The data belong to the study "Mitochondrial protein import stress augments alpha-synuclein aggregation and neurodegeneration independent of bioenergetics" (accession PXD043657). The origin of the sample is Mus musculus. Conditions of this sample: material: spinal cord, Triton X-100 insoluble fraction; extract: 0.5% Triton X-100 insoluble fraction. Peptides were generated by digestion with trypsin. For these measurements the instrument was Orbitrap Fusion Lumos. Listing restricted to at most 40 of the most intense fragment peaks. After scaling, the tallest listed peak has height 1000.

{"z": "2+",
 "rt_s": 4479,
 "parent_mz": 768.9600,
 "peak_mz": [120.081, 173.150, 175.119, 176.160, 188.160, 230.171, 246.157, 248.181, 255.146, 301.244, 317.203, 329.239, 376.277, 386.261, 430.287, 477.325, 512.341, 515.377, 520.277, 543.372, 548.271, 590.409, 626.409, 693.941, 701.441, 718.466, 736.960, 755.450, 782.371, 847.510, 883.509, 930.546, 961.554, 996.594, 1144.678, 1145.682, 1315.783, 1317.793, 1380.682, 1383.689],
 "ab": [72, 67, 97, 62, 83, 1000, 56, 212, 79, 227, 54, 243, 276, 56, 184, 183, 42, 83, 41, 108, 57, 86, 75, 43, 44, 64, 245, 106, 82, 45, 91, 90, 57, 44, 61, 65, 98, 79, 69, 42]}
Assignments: {"y1 +K(tmt)": 376.277, "y2 +T": 477.325, "y3 +L": 590.409, "y4 +Q": 718.466, "y5 +E": 847.510, "b1 +(tmt)-V": 329.239, "b2 +T": 430.287, "b3 +L": 543.372, "y4-NH3": 701.441, "y6-CH4SO": 930.546, "y8-CH4SO": 1144.678, "b4-CH4SO": 626.409, "b5-CH4SO": 755.450, "b6-CH4SO": 883.509, "b7-CH4SO": 996.594, "a1": 301.244, "a3": 515.377, "p-CH4SO(2+)": 736.960, "whole tag": 230.171, "y8-CH4SO iso1": 1145.682}
Interpretation: (tmt)-VTLM(ox)EQLTK(tmt)
Posterior probability: 99%
Also possible: none close
Theoretical neutral mass: 1535.8999 Da
Error: +3.6 ppm
Bond coverage: 8 of 8
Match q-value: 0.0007
Neutral mass: 1535.905 Da
Residues whose order the peaks leave open: none